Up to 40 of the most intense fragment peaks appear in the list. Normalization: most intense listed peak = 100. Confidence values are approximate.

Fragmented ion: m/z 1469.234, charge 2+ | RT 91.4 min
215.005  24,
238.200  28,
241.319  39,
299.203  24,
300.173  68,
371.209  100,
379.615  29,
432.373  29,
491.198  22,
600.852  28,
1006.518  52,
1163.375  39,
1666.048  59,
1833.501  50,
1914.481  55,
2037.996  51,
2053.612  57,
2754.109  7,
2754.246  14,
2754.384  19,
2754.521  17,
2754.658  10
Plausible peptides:
#1 IWAIPEGEC[Carbamidomethyl]TGFLGWTIPYEEILSR, probability 60%
Fragment assignments: 300.173 (b2); 371.209 (b3); 1006.518 (y8)

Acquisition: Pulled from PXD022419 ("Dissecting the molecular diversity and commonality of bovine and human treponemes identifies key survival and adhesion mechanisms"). The sample: material: cell pellet. Digestion enzyme: trypsin. Instrument for these spectra: Q Exactive.